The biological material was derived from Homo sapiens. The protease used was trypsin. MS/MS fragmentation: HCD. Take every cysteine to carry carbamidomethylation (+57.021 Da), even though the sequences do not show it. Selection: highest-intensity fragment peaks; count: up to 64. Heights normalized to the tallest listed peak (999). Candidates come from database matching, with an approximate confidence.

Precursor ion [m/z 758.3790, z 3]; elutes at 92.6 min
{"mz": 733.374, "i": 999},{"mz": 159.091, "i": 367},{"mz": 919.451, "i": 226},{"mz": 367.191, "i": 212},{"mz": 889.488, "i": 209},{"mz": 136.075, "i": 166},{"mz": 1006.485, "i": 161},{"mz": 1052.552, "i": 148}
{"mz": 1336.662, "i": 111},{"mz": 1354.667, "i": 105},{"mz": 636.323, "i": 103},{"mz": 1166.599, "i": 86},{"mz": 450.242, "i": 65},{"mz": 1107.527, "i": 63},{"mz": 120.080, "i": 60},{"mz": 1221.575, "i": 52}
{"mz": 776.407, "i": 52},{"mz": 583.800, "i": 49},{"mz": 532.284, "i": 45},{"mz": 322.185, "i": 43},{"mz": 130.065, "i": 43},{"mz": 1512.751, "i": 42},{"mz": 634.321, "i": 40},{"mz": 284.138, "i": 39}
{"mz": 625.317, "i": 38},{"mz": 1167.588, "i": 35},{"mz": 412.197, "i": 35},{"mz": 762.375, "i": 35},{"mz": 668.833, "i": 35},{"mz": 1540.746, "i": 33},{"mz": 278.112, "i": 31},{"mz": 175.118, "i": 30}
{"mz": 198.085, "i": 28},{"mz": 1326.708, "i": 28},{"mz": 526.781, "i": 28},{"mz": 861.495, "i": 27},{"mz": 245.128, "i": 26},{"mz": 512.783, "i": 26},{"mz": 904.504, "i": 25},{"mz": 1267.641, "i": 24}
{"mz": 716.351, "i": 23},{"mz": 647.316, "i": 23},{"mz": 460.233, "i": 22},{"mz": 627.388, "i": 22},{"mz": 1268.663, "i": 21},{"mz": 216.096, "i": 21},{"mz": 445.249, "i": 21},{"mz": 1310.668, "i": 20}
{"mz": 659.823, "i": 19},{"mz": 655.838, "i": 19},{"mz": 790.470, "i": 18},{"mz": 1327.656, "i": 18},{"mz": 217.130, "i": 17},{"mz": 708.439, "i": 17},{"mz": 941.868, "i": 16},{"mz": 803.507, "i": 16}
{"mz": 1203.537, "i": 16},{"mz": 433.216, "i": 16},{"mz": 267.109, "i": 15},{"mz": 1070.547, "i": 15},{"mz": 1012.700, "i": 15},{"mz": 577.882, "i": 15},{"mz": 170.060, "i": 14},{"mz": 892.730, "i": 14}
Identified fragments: 120.08 is immonium F, 136.08 is immonium Y, 159.09 is immonium W, 175.12 is y1, 198.09 is int NT-H2O, 216.10 is int NT, 217.13 is int PF-CO, 245.13 is int PF, 278.11 is int YN, 284.14 is int WP, 322.19 is y2, 367.19 is y5^2, 412.20 is int PWQ, 433.22 is y3-NH3, 445.25 is b7^2, 450.24 is y3, 460.23 is y6^2, 526.78 is b8^2, 532.28 is b4, 583.80 is b9^2, 625.32 is b10-H2O^2, 634.32 is b10^2, 636.32 is y4, 668.83 is b11-H2O^2, 716.35 is y5-NH3, 733.37 is y5, 762.38 is b12-NH3^2, 776.41 is b6, 861.50 is a7, 889.49 is b7, 919.45 is y6, 1006.49 is y7, 1052.55 is b8, 1107.53 is y8, 1166.60 is b9, 1221.58 is y9, 1267.64 is b10, 1336.66 is b11-H2O, 1354.67 is b11, 1512.75 is a12, 1540.75 is b12
Interpretation: FDLRPFLYNTSWPWQFR
Posterior probability: 0.99
Elemental formula: C112H149N27O25; Protein's organism: Homo sapiens; Observed mass: 2272.115 Da; Residues the ladder does not order: F1-R4, P5-F6